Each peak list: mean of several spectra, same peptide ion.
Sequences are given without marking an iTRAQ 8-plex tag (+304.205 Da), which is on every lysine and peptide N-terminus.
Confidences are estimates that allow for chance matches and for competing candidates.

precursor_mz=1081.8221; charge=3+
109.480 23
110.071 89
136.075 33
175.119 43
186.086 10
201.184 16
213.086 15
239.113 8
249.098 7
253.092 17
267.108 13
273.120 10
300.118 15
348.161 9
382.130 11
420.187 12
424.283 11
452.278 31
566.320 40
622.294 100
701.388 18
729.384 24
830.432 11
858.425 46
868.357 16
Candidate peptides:
* FNYEPDSYFDHEVSVLEMDGQFDR: 90%
Modified residues: only the fixed ones | Monoisotopic mass: 3242.4446 Da | Share of listed intensity explained: 92% | Order not fixed by the main ion series: P5-E17, M18-D19, G20-D23
Peak identities:
110.071  imm(H)
136.075  imm(Y)
175.119  y1
186.086  int GQ
213.086  int PD
239.113  int HE-CO
249.098  int HE-H2O
253.092  int DH
267.108  int HE
273.120  y2-NH3
300.118  int PDS
382.130  int DHE
420.187  y3-NH3
424.283  a1
452.278  b1
566.320  b2
622.294  y5
701.388  a3
729.384  b3
830.432  a4
858.425  b4
868.357  y7

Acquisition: The biological material was derived from Arabidopsis thaliana. Fragment ions were generated by HCD.